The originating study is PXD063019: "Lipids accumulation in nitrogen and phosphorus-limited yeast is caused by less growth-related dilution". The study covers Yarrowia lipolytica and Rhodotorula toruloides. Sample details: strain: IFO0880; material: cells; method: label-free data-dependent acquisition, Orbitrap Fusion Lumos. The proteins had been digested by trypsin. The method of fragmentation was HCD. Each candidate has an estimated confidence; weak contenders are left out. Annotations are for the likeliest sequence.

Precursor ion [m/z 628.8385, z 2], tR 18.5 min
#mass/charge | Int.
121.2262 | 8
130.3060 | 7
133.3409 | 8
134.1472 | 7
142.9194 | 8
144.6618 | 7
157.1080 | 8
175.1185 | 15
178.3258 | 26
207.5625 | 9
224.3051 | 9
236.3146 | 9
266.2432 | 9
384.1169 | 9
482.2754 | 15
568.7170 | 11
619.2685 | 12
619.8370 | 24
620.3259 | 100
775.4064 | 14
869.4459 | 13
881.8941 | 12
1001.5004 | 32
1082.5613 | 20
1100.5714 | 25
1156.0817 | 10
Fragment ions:
157.1080  y(1)-H2O+
175.1185  y(1)+
482.2754  b(4)+
619.8370  precursor-H2O++
620.3259  precursor-NH3++
775.4064  y(7)+
869.4459  b(8)+
1001.5004  y(9)+
1082.5613  b(10)+
1100.5714  y(10)+
ID: RVPESNSVVNR, 99%
Modifications: none
Chemical formula: C51H89N19O18
Precursor mass error: -0.7 ppm
Explained intensity: 63%
Bond coverage: 5 of 10
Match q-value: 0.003
Precursor neutral mass: 1255.662 Da